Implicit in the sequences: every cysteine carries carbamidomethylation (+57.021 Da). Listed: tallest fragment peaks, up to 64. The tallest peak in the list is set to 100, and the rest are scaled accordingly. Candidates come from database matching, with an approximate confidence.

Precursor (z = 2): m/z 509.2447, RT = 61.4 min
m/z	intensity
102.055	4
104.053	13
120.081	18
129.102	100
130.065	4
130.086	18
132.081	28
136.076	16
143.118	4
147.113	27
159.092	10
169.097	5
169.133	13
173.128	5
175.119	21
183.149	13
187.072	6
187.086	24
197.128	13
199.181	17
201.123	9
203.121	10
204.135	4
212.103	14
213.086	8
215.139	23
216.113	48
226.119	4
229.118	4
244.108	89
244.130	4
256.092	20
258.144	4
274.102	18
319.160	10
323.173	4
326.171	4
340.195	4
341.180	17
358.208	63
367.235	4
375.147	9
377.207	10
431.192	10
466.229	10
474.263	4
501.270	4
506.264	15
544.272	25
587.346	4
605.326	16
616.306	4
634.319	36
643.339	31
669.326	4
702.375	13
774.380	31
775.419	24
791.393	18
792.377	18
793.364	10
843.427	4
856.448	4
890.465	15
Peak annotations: {"y(1)": 147.113, "y(3)": 358.208, "y(4)^2": 244.130, "y(5)": 544.272, "y(6)": 643.339, "y(7)": 774.380, "b(2)": 244.108, "b(3)": 375.147, "y(1)-H2O": 129.102, "y(1)-NH3": 130.086, "y(3)-H2O": 340.195, "y(3)-NH3": 341.180, "a(2)": 216.113, "E immonium": 102.055, "M immonium": 104.053, "W immonium": 159.092}
Call: GWMVGEPNK, probability 0.99
Modified residues: none
Formula: C45H68N12O13S
Monoisotopic mass: 1016.4750 Da
Error: -0.1 ppm
Intensity explained: 47%
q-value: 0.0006
Residues whose order the peaks leave open: G1-W2, P7-N8

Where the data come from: Enzyme used for proteolysis: trypsin. Setup: Q Exactive HF, HCD.